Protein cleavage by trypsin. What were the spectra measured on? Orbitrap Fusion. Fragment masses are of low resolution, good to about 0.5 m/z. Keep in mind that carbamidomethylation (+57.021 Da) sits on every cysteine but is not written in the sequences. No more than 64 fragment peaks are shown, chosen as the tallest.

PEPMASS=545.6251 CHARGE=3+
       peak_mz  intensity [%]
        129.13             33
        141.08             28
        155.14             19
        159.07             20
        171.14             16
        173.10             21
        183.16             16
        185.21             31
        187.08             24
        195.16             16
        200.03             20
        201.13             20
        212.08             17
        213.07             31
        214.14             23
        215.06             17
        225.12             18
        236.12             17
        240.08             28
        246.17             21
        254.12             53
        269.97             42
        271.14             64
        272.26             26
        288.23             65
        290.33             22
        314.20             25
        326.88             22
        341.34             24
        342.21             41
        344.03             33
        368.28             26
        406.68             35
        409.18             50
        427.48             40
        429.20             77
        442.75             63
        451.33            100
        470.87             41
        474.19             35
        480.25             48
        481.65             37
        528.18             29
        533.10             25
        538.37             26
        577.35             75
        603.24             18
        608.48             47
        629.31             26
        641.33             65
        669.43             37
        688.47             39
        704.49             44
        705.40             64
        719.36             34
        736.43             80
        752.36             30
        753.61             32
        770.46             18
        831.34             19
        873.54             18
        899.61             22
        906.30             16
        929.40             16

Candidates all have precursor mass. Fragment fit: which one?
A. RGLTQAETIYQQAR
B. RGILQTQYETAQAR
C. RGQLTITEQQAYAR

C = RGQLTITEQQAYAR.

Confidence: secure, 99%
Interpreted peaks:
129.13 → a1
246.17 → y2
314.20 → a3
342.21 → b3
409.18 → y3
480.25 → y4
538.37 → b5-H2O
608.48 → y5
669.43 → b6
736.43 → y6
770.46 → b7
899.61 → b8